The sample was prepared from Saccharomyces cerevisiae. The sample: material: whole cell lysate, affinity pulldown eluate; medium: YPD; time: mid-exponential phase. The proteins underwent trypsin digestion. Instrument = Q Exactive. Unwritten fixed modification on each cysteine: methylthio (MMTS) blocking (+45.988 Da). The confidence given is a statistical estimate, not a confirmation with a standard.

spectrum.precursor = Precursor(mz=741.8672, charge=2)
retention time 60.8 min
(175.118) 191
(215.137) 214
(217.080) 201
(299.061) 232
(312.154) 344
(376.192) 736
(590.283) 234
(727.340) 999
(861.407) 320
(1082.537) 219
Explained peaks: 175.118 is y(1); 376.192 is y(3); 590.283 is y(5); 727.340 is y(6); 1082.537 is y(9); 217.080 is b(2); 312.154 is b(3)-H2O
Proposed peptides:
- ESIANLQHVDSNR [firm]
Modifications: none; Formula: C60H99N21O23; Theoretical neutral mass: 1481.7223 Da; Error: -1.6 ppm; Backbone bonds with an ion: 6 of 12; From protein: Nonsense-mediated mRNA decay protein 5 (NMD5, P46970); Residues: 1014-1026; Protein's organism: Saccharomyces cerevisiae